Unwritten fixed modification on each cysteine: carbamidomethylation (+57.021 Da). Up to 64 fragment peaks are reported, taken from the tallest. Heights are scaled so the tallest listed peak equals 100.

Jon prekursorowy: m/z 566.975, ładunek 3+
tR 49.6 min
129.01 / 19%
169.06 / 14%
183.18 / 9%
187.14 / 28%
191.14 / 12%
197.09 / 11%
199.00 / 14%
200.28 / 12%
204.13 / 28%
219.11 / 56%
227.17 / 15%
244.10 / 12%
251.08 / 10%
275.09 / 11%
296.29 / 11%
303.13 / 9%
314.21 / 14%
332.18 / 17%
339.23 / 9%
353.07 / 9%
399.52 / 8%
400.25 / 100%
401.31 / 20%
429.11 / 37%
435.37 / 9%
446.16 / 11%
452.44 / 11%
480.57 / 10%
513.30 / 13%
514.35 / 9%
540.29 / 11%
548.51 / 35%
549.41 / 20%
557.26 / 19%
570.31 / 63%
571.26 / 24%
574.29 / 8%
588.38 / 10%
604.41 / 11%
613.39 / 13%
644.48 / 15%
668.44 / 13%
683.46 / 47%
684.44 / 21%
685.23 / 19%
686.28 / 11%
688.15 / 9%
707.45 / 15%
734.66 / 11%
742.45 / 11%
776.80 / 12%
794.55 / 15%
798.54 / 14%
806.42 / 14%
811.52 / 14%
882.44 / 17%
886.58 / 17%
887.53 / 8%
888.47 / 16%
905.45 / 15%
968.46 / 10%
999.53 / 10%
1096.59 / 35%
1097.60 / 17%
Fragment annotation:
187.14 → y2-NH3
191.14 → a2
204.13 → y2
219.11 → b2
303.13 → y3
314.21 → b3-H2O
332.18 → b3
400.25 → y4
401.31 → y4 isotope
429.11 → b4
513.30 → y5
570.31 → y6
571.26 → y6 isotope
683.46 → y7
776.80 → b15^2 or y15^2
811.52 → y8
888.47 → b8
Ranked matches: {"FALPSEDQQLGLPVGK": 0.99}
Mods: none
Cleavages seen: 10 of 15
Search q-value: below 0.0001
Observed mass: 1697.903 Da

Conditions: The biological source of the sample is Arabidopsis thaliana. Sample conditions: treatment: CLE45 peptide; material: roots; dose: 20 nM; time: 3 h treatment; extract: anti-GFP immunoprecipitate, gel lane 15-250 kDa. Proteolysis: trypsin. Run on Orbitrap Fusion. Fragment masses are of low resolution, good to about 0.5 m/z.